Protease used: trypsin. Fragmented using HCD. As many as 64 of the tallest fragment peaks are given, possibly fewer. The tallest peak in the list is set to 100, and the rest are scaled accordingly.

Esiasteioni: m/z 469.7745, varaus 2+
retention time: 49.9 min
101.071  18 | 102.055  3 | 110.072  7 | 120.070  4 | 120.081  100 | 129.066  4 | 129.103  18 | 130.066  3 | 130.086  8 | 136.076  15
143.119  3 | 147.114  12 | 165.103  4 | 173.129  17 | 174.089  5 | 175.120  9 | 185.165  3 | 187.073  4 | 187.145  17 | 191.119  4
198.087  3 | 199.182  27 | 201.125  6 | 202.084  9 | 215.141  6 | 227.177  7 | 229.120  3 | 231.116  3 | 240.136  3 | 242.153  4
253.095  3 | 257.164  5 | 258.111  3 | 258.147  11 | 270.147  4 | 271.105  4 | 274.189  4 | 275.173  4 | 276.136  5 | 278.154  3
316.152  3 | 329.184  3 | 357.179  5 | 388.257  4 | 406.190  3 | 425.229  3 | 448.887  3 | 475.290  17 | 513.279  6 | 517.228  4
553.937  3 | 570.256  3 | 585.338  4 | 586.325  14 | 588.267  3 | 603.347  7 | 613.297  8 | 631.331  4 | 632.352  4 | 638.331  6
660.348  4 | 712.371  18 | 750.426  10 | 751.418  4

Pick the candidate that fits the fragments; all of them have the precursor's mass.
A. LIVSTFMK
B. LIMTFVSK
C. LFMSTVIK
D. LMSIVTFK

LIVSTFMK (A).

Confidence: confident
Interpreted peaks:
- 120.081: imm. F
- 129.103: y1-H2O+
- 130.086: y1-NH3+
- 147.114: y1+
- 199.182: a2+
- 227.177: b2+
- 278.154: y2+
- 425.229: y3+
- 613.297: y5+
- 712.371: y6+